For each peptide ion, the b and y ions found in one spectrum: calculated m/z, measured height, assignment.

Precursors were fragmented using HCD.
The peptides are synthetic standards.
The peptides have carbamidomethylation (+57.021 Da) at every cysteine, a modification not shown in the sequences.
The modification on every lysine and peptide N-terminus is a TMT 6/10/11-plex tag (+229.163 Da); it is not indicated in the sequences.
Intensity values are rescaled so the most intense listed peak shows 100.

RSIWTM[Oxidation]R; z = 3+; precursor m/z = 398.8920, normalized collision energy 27
1. (175.1190, 100%) [y1]
2. (193.6393, 67%) [b1 2+]
3. (237.1553, 67%) [b2 2+]
4. (423.2020, 67%) [y3]
5. (437.2608, 67%) [b5 2+]
6. (510.7785, 67%) [b6 2+]

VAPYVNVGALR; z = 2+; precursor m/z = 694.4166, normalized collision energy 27
1. (175.1190, 27%) [y1]
2. (329.2386, 89%) [b1]
3. (400.2757, 100%) [b2]
4. (530.3009, 7%) [y10 2+]
5. (629.3729, 9%) [y6]
6. (660.3918, 6%) [b4]
7. (728.4413, 4%) [y7]
8. (759.4603, 7%) [b5]
9. (873.5032, 11%) [b6]
10. (972.5716, 9%) [b7]
11. (988.5574, 83%) [y9]
12. (1029.5930, 5%) [b8]
13. (1059.5946, 57%) [y10]
14. (1100.6301, 6%) [b9]
15. (1213.7142, 10%) [b10]

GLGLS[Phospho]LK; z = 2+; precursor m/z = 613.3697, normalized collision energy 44
1. (287.1917, 76%) [b1]
2. (376.2757, 100%) [y1]
3. (400.2757, 44%) [b2]
4. (457.2972, 77%) [b3]
5. (489.3598, 35%) [y2]
6. (570.3813, 37%) [b4]

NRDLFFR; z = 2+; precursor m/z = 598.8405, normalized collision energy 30
1. (175.1190, 69%) [y1]
2. (322.1874, 6%) [y2]
3. (344.2131, 6%) [b1]
4. (364.7163, 1%) [b4 2+]
5. (427.2376, 1%) [y6 2+]
6. (438.2505, 5%) [b5 2+]
7. (469.2558, 4%) [y3]
8. (500.3142, 14%) [b2]
9. (511.7847, 14%) [b6 2+]
10. (582.3398, 100%) [y4]
11. (615.3412, 75%) [b3]
12. (697.3668, 21%) [y5]
13. (728.4252, 3%) [b4]
14. (853.4679, 3%) [y6]
15. (875.4937, 8%) [b5]
16. (1022.5621, 43%) [b6]

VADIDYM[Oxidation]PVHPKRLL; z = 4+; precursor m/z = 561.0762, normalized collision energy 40
1. (329.2386, 15%) [b1]
2. (331.5571, 2%) [y6 3+]
3. (396.9308, 2%) [y8 3+]
4. (400.2757, 13%) [b2]
5. (401.2871, 4%) [y3]
6. (428.3025, 25%) [y5 2+]
7. (496.8320, 35%) [y6 2+]
8. (515.3027, 94%) [b3]
9. (546.3661, 10%) [y7 2+]
10. (594.8926, 100%) [y8 2+]
11. (628.3867, 14%) [b4]
12. (668.4103, 4%) [y9 2+]
13. (743.4137, 73%) [b5]
14. (855.5977, 10%) [y5]
15. (906.4770, 10%) [b6]
16. (992.6567, 3%) [y6]

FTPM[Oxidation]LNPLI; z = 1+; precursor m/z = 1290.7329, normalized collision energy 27
1. (342.2387, 4%) [y3]
2. (377.2386, 9%) [b1]
3. (456.2816, 4%) [y4]
4. (478.2863, 38%) [b2]
5. (722.3745, 12%) [b4]
6. (813.4539, 35%) [y7]
7. (835.4586, 31%) [b5]
8. (914.5016, 11%) [y8]
9. (949.5015, 100%) [b6]
10. (1046.5542, 5%) [b7]
11. (1159.6383, 24%) [b8]

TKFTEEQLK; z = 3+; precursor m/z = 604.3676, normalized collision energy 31
1. (331.2179, 9%) [b1]
2. (344.7415, 22%) [b2 2+]
3. (376.2757, 64%) [y1]
4. (418.2757, 28%) [b3 2+]
5. (468.7996, 39%) [b4 2+]
6. (489.3598, 53%) [y2]
7. (533.3209, 73%) [b5 2+]
8. (597.8422, 91%) [b6 2+]
9. (617.4184, 45%) [y3]
10. (661.8715, 100%) [b7 2+]
11. (718.4135, 45%) [b8 2+]
12. (740.9424, 21%) [y8 2+]
13. (746.4610, 45%) [y4]
14. (835.5442, 5%) [b3]
15. (875.5035, 25%) [y5]
16. (936.5919, 3%) [b4]
17. (976.5513, 20%) [y6]
18. (1065.6345, 6%) [b5]
19. (1123.6196, 16%) [y7]
20. (1194.6770, 10%) [b6]
21. (1322.7356, 6%) [b7]

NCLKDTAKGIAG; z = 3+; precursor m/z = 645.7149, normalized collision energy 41
1. (344.2131, 35%) [b1]
2. (487.7965, 8%) [b4 2+]
3. (504.2438, 35%) [b2]
4. (545.3100, 100%) [b5 2+]
5. (595.8338, 25%) [b6 2+]
6. (617.3278, 30%) [b3]
7. (631.3524, 20%) [b7 2+]
8. (659.9084, 10%) [y9 2+]
9. (674.4398, 30%) [y5]
10. (716.4504, 8%) [y10 2+]
11. (745.4769, 24%) [y6]
12. (796.4658, 11%) [y11 2+]
13. (838.4921, 7%) [b9 2+]
14. (846.5247, 57%) [y7]
15. (961.5516, 25%) [y8]
16. (974.5858, 6%) [b4]
17. (1089.6127, 18%) [b5]
18. (1190.6604, 6%) [b6]
19. (1261.6975, 8%) [b7]

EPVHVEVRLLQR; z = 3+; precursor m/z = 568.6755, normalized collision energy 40
1. (175.1190, 77%) [y1]
2. (303.1775, 5%) [y2]
3. (346.7001, 45%) [b4 2+]
4. (359.2128, 53%) [b1]
5. (392.7612, 50%) [y6 2+]
6. (396.2343, 6%) [b5 2+]
7. (416.2616, 7%) [y3]
8. (456.2656, 22%) [b2]
9. (457.2825, 6%) [y7 2+]
10. (460.7556, 13%) [b6 2+]
11. (506.8167, 4%) [y8 2+]
12. (510.2898, 4%) [b7 2+]
13. (529.3456, 18%) [y4]
14. (555.3340, 100%) [b3]
15. (575.3462, 13%) [y9 2+]
16. (588.3403, 8%) [b8 2+]
17. (624.8804, 3%) [y10 2+]
18. (644.8824, 3%) [b9 2+]
19. (673.4068, 60%) [y11 2+]
20. (692.3929, 21%) [b4]
21. (701.4244, 5%) [b10 2+]
22. (765.4537, 11%) [b11 2+]
23. (784.5152, 4%) [y6]
24. (791.4613, 7%) [b5]
25. (913.5578, 4%) [y7]
26. (920.5039, 8%) [b6]
27. (1012.6262, 4%) [y8]
28. (1149.6851, 3%) [y9]
29. (1345.8063, 1%) [y11]